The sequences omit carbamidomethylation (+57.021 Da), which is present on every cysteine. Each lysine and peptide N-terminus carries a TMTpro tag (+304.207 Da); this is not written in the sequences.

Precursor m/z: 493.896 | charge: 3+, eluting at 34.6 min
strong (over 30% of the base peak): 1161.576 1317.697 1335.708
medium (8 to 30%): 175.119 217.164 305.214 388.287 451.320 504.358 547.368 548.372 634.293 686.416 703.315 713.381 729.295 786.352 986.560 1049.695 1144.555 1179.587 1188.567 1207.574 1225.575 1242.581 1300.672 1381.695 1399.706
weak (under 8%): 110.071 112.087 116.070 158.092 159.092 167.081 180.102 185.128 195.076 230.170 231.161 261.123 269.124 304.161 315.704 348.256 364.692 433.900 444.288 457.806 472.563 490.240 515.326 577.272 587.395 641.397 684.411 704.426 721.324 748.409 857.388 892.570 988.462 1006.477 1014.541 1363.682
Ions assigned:
Imm-R-NH3	112.087
y1-NH3+	158.092
Imm-W	159.092
y1+	175.119
b1++	231.161
y2+	304.161
whole tag	305.214
prec-CH4SO+++	472.563
y3+	490.240
a2+	504.358
b2-NH3+	515.326
y4+	577.272
y5+	634.293
y6-H3PO4+	703.315
b4-H3PO4+	748.409
b8-H3PO4+	1207.574
Putative IDs:
- RAM[+15.9949]S[+79.9663]GSWER: 99%
PTMs: oxidation on M3 and phosphorylation on S4 | Chemical formula: C52[13C]7H96N17[15N]2O21PS | Calculated monoisotopic mass: 1478.6662 Da | Explained intensity: 18% | Cleavages seen: 6 of 8 | Protein's organism: Mus musculus | Observed mass: 1478.666 Da | Residues whose order the peaks leave open: A2-S4

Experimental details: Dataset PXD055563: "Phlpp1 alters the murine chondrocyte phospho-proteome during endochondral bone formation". The sample was prepared from Mus musculus. The sample: material: chondrocytes; extract: phosphopeptide enriched (Fe-NTA); fraction: 12. Enzyme used for proteolysis: trypsin. These spectra were measured on Orbitrap Fusion Lumos.